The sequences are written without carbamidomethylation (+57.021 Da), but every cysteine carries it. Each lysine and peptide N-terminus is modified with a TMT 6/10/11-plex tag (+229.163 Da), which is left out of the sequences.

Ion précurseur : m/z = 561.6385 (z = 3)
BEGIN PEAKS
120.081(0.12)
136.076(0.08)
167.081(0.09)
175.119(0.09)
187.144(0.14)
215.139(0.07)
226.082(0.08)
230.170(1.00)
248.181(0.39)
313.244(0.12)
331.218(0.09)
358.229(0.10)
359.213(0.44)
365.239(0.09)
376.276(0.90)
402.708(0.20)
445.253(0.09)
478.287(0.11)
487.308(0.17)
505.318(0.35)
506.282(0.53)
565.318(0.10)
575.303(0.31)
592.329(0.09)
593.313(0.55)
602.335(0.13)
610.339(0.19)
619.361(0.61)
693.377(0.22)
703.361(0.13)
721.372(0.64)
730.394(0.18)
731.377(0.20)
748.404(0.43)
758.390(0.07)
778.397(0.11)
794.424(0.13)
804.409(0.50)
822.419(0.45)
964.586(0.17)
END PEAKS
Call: EFSQTLENEK, very strong, 99%
Precursor error: +0.5 ppm; Intensity explained: 81%; Bonds covered: 9 of 9; Protein's organism: Homo sapiens; Neutral mass: 1681.894 Da; Order not shown by the fragments: none
Peaks accounted for: whole tag = 230.17, y1 = 376.28, b4 = 721.37, y3 = 619.36, b3 = 593.31, b2 = 506.28, b5-H2O = 804.41, b5 = 822.42, b1 = 359.21, y4 = 748.40, y2 = 505.32, b3-H2O = 575.30, a4 = 693.38, y4-NH3 = 731.38, y4-H2O = 730.39, y2-H2O = 487.31, int. TL-CO = 187.14, a5 = 794.42, b4-H2O = 703.36, y3-NH3 = 602.34, imm(F) = 120.08, a2 = 478.29, a3 = 565.32, a1 = 331.22, int. TL = 215.14

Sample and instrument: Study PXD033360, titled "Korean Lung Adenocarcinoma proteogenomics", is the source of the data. Organism of origin: Homo sapiens. Sample conditions: material: lung tissue; clinical group: never-smoker lung adenocarcinoma without EGFR or ALK alteration; extract: tryptic peptides, high-pH reversed-phase fraction, global proteome; fraction: 1. enzyme=trypsin. MS/MS on Q Exactive, fragmentation by HCD.